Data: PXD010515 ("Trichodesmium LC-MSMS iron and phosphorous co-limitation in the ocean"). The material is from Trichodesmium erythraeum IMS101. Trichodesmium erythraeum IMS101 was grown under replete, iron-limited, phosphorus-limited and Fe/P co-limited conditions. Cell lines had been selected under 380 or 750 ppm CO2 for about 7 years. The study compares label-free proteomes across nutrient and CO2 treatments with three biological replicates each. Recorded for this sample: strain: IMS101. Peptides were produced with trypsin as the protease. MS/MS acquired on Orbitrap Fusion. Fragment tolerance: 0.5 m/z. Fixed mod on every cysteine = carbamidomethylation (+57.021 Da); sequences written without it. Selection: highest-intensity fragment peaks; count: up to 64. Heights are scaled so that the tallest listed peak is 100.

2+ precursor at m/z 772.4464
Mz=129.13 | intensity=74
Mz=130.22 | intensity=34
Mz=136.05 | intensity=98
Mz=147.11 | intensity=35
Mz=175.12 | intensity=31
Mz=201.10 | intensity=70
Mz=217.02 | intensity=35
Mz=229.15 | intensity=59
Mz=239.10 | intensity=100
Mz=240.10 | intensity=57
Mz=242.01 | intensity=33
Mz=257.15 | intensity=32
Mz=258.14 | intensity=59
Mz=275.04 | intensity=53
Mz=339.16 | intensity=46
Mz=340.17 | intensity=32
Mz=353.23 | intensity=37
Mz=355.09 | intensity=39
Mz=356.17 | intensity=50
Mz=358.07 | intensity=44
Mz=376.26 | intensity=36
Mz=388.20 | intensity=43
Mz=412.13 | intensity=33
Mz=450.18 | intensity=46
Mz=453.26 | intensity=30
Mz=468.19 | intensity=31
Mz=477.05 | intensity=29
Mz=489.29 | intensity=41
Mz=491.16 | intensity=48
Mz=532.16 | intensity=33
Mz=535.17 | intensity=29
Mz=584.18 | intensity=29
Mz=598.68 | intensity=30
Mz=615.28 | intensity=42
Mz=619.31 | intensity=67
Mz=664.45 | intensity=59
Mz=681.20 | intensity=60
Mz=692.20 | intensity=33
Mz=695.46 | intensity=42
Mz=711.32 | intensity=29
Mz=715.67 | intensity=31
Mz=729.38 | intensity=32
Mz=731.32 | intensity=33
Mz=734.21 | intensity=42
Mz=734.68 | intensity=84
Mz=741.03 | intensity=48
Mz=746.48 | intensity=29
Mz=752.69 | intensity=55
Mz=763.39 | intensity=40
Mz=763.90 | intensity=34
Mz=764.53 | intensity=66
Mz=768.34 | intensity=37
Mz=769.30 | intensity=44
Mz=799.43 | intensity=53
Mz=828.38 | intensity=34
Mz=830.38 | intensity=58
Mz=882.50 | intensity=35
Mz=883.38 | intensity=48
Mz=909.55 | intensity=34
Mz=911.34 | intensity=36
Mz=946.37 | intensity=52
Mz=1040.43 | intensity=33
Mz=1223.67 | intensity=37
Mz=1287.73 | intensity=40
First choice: QKVELM(ox)LAQVLQK, probability 0.99
Theoretical neutral mass: 1542.8803 Da; Precursor error: -1.4 ppm; Share of listed intensity explained: 24%; Bond coverage: 8 of 12; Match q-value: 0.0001; Source protein: Methyltransferase type 12 (Tery_1776, Q114N9); Protein's organism: Trichodesmium erythraeum
Ions assigned:
* 147.11 = y1
* 275.04 = y2
* 388.20 = y3
* 615.28 = y5
* 799.43 = y7
* 946.37 = y8
* 1287.73 = y11
* 257.15 = b2
* 356.17 = b3
* 239.10 = b2-H2O
* 339.16 = b3-NH3
* 468.19 = b4-NH3
* 229.15 = a2
* 763.39 = precursor-H2O++